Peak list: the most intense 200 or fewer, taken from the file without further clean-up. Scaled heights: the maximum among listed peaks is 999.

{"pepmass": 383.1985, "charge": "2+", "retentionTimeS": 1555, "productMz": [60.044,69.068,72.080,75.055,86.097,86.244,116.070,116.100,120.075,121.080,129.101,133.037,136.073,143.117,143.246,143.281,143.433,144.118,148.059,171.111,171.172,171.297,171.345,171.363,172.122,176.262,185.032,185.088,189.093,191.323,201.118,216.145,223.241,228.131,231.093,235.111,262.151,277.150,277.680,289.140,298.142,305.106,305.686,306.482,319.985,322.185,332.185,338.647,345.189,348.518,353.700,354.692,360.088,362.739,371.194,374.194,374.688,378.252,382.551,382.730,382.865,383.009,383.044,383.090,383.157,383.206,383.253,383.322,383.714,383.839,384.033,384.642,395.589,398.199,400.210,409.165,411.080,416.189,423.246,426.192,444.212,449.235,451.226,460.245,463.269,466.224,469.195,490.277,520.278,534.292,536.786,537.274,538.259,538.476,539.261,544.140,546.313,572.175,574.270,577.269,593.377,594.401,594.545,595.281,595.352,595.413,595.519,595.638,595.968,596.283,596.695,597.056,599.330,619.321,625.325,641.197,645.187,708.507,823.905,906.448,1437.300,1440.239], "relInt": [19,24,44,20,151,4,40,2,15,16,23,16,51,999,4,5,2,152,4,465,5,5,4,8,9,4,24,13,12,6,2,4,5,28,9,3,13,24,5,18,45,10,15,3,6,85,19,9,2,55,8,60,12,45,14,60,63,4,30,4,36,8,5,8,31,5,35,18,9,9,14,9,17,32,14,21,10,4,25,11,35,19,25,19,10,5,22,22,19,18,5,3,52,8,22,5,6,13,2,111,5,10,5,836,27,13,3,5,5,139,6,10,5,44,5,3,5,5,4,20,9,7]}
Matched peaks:
60.044 → immonium S
86.097 → immonium L/I
143.117 → a2
171.111 → b2
228.131 → b3
289.140 → y5-H2O²⁺
298.142 → y5²⁺
322.185 → y2
374.194 → p-H2O²⁺
374.688 → p-NH3²⁺
426.192 → b5-H2O
444.212 → b5
451.226 → y3
538.259 → y4
539.261 → y4+i
577.269 → y5-H2O
595.281 → y5
Best hit: GIGSEFR [highly likely, 90%]
Modified residues: none
Calculated monoisotopic mass: 764.3817 Da
Matched intensity: 64%
Cleavages seen: 4 of 6
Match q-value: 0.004
Measured neutral mass: 764.382 Da
Order not shown by the fragments: G1-I2, F6-R7

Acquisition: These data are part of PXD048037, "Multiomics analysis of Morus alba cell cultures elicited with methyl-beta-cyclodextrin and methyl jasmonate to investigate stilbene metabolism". Sample origin: Morus alba. Sample conditions: material: suspension culture cells; extract: total protein, phenol extraction, tryptic digest; treatment: control (unelicited); time: 72 h. The digest was prepared with trypsin. The instrument was 6550 iFunnel Q-TOF LC/MS, and the fragmentation method was CID.